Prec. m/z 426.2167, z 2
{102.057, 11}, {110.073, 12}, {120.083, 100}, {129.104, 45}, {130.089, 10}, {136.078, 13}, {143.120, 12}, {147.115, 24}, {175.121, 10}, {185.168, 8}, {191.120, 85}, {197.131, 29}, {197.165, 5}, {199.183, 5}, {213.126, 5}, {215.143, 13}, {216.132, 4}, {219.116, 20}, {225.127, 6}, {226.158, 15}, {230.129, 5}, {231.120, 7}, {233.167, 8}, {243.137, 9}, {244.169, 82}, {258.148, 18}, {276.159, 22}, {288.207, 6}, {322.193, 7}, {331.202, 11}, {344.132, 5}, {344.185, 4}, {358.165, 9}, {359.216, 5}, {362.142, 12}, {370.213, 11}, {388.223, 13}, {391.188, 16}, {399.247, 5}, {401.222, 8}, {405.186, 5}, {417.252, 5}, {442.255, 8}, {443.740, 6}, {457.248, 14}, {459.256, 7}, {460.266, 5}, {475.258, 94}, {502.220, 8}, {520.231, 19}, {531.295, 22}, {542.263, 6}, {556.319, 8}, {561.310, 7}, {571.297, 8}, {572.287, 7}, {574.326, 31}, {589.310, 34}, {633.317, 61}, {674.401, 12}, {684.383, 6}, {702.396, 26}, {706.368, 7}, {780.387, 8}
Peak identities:
ion	m/z
y1	147.115
y2	276.159
y3	391.188
y4	520.231
y5	633.317
y6	780.387
b2	219.116
y1-H2O	129.104
y1-NH3	130.089
y2-H2O	258.148
y4-H2O	502.220
a2	191.120
int. LED	358.165
imm(E)	102.057
imm(F)	120.083
Top candidate: AFLEDEK
Est. probability: 0.99
Formula: C38H58N8O14
Monoisotopic mass: 850.4072 Da
Matched intensity: 41%
Bonds covered: 6 of 6
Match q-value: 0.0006
From protein: Large ribosomal subunit protein bL9 (rplI, A0AAW9K4U2)
Taxon: Carnobacterium maltaromaticum
Observed mass: 850.419 Da

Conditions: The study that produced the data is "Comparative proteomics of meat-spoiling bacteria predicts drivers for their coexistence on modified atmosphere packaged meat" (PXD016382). The peptides come from proteins digested with trypsin. Recorded with HCD fragmentation (instrument: Q Exactive HF-X).